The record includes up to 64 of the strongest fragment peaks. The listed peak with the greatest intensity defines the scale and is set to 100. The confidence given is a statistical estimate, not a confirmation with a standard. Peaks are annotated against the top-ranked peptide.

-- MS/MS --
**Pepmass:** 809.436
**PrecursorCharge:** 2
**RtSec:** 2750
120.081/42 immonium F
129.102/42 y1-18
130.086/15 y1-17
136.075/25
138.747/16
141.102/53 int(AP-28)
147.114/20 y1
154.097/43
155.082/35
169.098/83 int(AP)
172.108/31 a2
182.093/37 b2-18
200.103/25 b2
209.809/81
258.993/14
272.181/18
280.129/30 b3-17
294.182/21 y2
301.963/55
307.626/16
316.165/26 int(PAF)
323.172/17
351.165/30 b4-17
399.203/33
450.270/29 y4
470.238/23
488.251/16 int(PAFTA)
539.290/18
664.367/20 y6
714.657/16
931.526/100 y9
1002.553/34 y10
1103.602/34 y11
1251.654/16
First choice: QAPAFTAPAVVDGVFK (99%)
Modifications: none
Cleavages seen: 8 of 15
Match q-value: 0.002
Residues whose order the peaks leave open: Q1-A2, P3-F5, P8-V10, V11-D12, G13-V14

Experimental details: Species in the dataset: Hordeum vulgare and Rhizopus arrhizus. The sample: treatment: solid-state fermentation with Rhizopus oryzae. Enzyme: trypsin. MS instrument: Q Exactive HF | fragmentation: HCD.